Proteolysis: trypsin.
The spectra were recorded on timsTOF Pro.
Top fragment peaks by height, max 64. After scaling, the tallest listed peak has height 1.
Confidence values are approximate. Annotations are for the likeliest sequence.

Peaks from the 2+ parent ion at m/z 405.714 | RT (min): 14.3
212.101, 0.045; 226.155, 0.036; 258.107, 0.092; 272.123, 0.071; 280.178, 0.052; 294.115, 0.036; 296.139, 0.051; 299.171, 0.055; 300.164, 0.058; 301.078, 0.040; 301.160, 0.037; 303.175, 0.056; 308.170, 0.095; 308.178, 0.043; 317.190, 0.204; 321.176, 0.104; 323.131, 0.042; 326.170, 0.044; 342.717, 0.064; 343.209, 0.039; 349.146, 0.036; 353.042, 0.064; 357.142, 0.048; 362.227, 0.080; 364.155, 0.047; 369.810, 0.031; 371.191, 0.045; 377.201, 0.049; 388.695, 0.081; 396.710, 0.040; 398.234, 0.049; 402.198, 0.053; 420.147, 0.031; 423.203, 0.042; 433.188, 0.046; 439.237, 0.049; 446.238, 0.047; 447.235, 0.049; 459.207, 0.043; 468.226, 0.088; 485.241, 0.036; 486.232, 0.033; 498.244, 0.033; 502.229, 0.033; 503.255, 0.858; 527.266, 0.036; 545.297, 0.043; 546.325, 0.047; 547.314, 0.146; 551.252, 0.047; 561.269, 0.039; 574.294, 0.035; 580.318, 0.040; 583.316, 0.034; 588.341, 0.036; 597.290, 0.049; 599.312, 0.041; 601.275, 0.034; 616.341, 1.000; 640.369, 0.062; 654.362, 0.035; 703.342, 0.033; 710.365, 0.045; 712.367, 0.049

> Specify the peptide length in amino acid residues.
Peptide length = 8 residues.

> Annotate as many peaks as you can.
258.107 → internal GEA
272.123 → internal EAA
280.178 → a3+
300.164 → y3-NH3+
308.170 → b3+
317.190 → y3+
371.191 → internal LGEA
377.201 → y7++
396.710 → prec-H2O++
446.238 → y4+
485.241 → y5-H2O+
486.232 → y5-NH3+
503.255 → y5+
599.312 → y6-NH3+
616.341 → y6+

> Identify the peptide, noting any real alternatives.
1. GHLGEAAR | 0.99

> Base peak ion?
The peak at m/z 616.341 is y6+: the last 6 residues (LGEAAR), charge 1+.

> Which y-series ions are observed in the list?
y3, y4, y5, y6 and y7.

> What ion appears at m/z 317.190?
Peak at m/z 317.190, assigned y3+: the last 3 residues (AAR), charge 1+.

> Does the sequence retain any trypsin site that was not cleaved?
No, none.